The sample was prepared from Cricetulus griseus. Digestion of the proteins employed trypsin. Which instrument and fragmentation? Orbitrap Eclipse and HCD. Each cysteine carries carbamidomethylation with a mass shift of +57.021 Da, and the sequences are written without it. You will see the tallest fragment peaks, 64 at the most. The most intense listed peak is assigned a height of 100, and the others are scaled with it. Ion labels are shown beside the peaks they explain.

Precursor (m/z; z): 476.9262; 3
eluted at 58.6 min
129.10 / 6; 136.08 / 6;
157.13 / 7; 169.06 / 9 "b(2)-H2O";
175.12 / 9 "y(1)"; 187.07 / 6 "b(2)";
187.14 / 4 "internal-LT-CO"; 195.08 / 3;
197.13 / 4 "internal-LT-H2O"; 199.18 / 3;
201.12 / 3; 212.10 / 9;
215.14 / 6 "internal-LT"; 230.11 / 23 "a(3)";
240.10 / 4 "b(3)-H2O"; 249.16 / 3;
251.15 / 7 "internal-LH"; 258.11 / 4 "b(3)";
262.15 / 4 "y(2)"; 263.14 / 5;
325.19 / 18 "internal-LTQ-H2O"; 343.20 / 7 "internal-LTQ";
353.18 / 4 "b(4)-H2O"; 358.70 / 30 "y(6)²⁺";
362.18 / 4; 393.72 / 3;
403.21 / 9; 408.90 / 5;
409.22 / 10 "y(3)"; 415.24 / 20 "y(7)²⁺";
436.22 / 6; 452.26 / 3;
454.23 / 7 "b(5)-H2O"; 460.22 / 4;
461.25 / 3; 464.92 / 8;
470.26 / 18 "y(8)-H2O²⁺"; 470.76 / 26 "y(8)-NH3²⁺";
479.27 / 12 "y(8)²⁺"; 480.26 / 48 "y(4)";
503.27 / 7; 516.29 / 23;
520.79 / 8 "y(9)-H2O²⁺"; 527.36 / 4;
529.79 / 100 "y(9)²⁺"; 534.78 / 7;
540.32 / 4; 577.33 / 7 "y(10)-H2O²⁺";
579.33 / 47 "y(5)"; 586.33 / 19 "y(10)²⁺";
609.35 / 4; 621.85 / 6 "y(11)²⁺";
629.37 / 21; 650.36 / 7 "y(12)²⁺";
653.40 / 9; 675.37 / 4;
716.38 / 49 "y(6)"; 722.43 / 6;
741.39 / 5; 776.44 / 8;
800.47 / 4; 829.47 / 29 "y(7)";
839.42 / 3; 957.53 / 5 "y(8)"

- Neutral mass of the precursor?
  1427.757 Da, which is the difference m/z − 1.00728 multiplied by 3.

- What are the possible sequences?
  EGALTQLHVAFSR
Certainty: 0.99
Other contenders: none in contention

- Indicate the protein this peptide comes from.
  NADPH--hemoprotein reductase (H671_4g12242, A0A061I6Y1), residues 775 to 787; number of other genes with the same peptide: 1.

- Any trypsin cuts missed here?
  No, none.

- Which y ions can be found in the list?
  y1, y2, y3, y4, y5, y6, y7, y8, y9, y10, y11 and y12.

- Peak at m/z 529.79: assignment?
  The peak at m/z 529.79 is assigned to y(9)²⁺, which represents the last 9 residues (TQLHVAFSR), charge 2+.